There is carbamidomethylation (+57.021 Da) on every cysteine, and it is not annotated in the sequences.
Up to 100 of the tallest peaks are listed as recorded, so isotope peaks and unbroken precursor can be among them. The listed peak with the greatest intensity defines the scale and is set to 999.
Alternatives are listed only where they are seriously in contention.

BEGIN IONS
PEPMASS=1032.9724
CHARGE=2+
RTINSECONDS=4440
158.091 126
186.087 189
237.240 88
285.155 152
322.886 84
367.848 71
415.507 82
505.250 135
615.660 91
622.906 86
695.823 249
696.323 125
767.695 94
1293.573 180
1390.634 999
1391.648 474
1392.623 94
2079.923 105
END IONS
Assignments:
1390.634	y12
1391.648	y12 iso1
695.823	y12^2+
186.087	b2
1293.573	y11
285.155	b3
505.250	y4
158.091	a2
696.323	y12^2+ iso1
Assignment: NAVDFQPPEYNIGDWSGR (0.90)
Modified residues: none | Molecular formula: C92H129N25O30 | Precursor mass error: -1.7 ppm | Share of listed intensity explained: 77% | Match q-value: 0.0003 | Protein's organism: Aspergillus brasiliensis | Order not fixed by the main ion series: N1-A2, D4-Q6, P8-D14, W15-R18

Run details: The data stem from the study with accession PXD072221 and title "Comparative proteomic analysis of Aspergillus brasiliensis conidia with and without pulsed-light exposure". Source species: Aspergillus brasiliensis CBS 101740. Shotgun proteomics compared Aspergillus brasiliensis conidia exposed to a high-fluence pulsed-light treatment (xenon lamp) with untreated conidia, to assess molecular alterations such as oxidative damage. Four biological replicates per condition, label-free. Conditions of this sample: strain: CBS 101740; material: conidia; treatment: untreated control; dose: 0 J/cm2. Proteins were digested with trypsin. Spectra were acquired on Q Exactive HF.